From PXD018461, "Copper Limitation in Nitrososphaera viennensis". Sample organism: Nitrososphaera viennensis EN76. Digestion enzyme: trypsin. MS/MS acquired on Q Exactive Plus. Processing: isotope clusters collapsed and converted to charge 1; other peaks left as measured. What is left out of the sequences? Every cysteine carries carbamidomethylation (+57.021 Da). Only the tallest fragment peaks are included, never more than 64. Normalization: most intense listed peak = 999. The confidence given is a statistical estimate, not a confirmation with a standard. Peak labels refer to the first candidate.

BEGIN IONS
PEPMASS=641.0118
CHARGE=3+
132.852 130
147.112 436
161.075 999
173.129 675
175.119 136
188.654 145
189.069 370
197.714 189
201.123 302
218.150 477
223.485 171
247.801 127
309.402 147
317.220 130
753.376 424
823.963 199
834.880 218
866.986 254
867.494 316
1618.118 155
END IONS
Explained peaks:
147.112: y1
161.075: a2
189.069: b2
201.123: y2-NH3
218.150: y2
317.220: y3
753.376: b13++
866.986: y15++
867.494: y15++ M+1
Plausible peptides:
- GMSIEKAREFLENVVAK, 90%
Modifications: none; Formula: C84H141N23O26S; Theoretical neutral mass: 1920.0139 Da; Precursor mass error: -0.2 ppm; Bond coverage: 5 of 16; Protein: Large ribosomal subunit protein uL22 (rpl22p, A0A060HD96); Protein positions: 42-58; Stretches of unproven order: G1-M2, S3-N13